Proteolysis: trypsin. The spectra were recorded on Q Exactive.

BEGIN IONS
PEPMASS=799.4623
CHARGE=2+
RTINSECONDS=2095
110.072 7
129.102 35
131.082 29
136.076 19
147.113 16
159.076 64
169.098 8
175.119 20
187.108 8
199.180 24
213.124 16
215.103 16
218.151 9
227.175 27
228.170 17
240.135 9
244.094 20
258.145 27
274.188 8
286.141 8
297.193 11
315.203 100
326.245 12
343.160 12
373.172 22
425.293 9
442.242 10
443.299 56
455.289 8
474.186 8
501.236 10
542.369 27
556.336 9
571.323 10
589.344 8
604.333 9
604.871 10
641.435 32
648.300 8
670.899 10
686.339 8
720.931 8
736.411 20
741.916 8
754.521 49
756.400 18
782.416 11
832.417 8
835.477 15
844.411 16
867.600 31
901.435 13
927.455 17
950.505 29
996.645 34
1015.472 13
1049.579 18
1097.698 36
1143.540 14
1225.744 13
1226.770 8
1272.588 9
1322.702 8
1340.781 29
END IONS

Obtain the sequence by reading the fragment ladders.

Since the precursor at m/z 799.4623 has charge 2+, its neutral mass is 1596.910 Da.

The y series goes from the C-terminus, and its starting value is water plus a proton (19.018):
y1 147.113: +128.095 = K
y2 218.151: +71.038 = A
y3 315.203: +97.052 = P
y4 443.299: +128.096 = K
y5 542.369: +99.070 = V
y6 641.435: +99.066 = V
y7 754.521: +113.086 = L/I
y8 867.600: +113.079 = L/I
y9 996.645: +129.045 = E
y10 1097.698: +101.053 = T
y11 1225.744: +128.046 = Q
y12 1340.781: +115.037 = D
The whole peptide (MH+) lies 257.14 above the last y ion, matching a gap that could be A + W, or E + K, or R + T

b-ion series, N-terminus onward, starting at 1.007 (a proton):
b2 159.076: +158.069 = a gap that could be A + S, or G + T
b3 258.145: +99.069 = V
b4 373.172: +115.027 = D
b5 501.236: +128.064 = Q
b? 844.411: +343.175 = unidentified residues

Combined: <gap 158.069>VDQTELLVVKPAK. These steps give only the mass of each gap. I and L are not distinguished.

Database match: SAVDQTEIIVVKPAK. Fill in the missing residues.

The gap of 158.069 is SA, calculated 158.069.
Its calculated mass is 1596.909 Da, and the precursor gives 1596.910.

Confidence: 99%
Interpreted peaks: 129.102 is y1-18; 131.082 is a2; 147.113 is y1; 159.076 is b2; 169.098 is internal-PA; 187.108 is internal-VD-28; 199.180 is internal-II-28; 215.103 is internal-VD; 218.151 is y2; 227.175 is internal-II; 228.170 is internal-VK; 240.135 is b3-18; 244.094 is internal-DQ; 258.145 is b3; 286.141 is internal-AVD; 297.193 is y3-18; 315.203 is y3; 326.245 is internal-IIV; 343.160 is internal-VDQ; 373.172 is b4; 443.299 is y4; 455.289 is internal-EIIV; 474.186 is internal-DQTE; 501.236 is b5; 542.369 is y5; 604.871 is y11-17^2+; 641.435 is y6; 670.899 is y12^2+; 754.521 is y7; 844.411 is b8; 867.600 is y8; 996.645 is y9; 1097.698 is y10; 1225.744 is y11; 1340.781 is y12